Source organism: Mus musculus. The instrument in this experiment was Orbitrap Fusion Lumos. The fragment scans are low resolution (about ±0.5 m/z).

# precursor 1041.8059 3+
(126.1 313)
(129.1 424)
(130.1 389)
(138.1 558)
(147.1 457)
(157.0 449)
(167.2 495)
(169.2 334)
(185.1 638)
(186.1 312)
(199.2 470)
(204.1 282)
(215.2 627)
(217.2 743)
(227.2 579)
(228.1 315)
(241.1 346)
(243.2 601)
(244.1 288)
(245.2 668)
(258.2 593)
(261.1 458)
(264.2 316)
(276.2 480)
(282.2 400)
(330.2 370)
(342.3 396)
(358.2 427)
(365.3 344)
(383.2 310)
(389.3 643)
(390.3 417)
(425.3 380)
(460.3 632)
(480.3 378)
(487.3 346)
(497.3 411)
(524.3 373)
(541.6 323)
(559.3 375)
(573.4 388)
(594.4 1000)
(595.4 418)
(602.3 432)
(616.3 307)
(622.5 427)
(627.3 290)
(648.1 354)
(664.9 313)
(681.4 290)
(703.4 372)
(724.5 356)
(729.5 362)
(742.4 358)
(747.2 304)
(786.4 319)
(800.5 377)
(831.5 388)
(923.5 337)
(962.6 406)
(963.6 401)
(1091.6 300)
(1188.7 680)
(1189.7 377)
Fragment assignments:
147.1 → y(1)+ +K
276.2 → y(2)+ +E
389.3 → y(3)+ +L
460.3 → y(4)+ +A
573.4 → y(5)+ +L
831.5 → y(7)+ +EE
962.6 → y(8)+ +M
1091.6 → y(9)+ +E
1188.7 → y(10)+ +P
800.5 → y(13)++ +ETT(+79.97)
243.2 → b(2)+ +LE
330.2 → b(3)+ +S
524.3 → b(5)+ +PP
923.5 → b(9)+
129.1 → y(1)-H2O+
215.2 → a(2)+
1189.7 → y(10)+ isotope
Likeliest peptide: LESPPPSTNPFLEDETT(+79.97)PEMEELALEK
Certainty: likely
Alternative assignments: LESPPPSTNPFLEDET(+79.97)TPEMEELALEK (unlikely)
The peaks do not settle the modification site.
Species: Mus musculus
Neutral mass: 3122.396 Da